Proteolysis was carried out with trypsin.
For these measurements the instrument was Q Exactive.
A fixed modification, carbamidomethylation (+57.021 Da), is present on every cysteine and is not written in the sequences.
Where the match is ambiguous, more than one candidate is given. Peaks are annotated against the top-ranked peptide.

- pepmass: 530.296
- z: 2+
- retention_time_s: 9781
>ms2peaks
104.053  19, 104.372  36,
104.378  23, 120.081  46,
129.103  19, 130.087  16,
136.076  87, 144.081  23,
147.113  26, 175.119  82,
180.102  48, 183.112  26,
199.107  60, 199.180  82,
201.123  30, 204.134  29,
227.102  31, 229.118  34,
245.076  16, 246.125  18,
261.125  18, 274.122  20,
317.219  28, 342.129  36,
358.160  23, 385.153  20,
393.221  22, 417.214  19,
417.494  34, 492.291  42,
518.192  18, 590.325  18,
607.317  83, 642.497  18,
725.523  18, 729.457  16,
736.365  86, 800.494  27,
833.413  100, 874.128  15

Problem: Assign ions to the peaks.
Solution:
  175.119 y1 +R
  393.221 y3 +FA
  492.291 y4 +V
  607.317 y5 +D
  736.365 y6 +E
  833.413 y7 +P
  417.214 y7++
  199.180 a2
  342.129 int PED
  120.081 immonium F

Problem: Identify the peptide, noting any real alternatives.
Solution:
- LLPEDVFAR: firm

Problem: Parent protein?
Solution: DNA topoisomerase 4 subunit B (parE, A0ABR4RBA3), residues 344 to 352.

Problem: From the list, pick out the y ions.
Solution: y1, y3, y4, y5, y6 and y7.

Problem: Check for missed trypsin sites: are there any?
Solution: Missed sites: 0.

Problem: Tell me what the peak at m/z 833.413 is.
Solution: m/z 833.413 is identified as y7, representing the last 7 residues (PEDVFAR), charge 1+.